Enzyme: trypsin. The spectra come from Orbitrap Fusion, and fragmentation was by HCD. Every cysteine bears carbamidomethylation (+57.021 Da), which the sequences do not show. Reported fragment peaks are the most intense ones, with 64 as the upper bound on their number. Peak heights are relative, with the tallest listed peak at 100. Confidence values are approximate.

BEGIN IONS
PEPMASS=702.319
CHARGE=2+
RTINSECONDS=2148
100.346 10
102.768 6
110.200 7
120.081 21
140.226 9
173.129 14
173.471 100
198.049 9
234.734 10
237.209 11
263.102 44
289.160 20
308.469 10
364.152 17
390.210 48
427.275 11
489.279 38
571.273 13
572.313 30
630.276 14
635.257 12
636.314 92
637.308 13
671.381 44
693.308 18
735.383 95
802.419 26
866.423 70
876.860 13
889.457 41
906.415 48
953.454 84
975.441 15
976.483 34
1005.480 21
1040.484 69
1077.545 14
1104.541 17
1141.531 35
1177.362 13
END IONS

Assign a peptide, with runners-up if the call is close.
FDTSSMVM[Oxidation]VTGGR [99%]

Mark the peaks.
735.383 y7; 636.314 y6; 953.454 y9; 866.423 y8; 1040.484 y10; 390.210 y4; 671.381 y7-CH4SO; 263.102 b2; 889.457 y9-CH4SO; 489.279 y5; 1141.531 y11; 976.483 y10-CH4SO; 572.313 y6-CH4SO; 120.081 imm(F); 289.160 y3; 693.308 precursor-H2O 2+; 364.152 b3; 571.273 y11 2+

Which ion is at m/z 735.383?
Ion: y7. m/z: 735.383. Corresponds to the last 7 residues (VMVTGGR), charge 1+.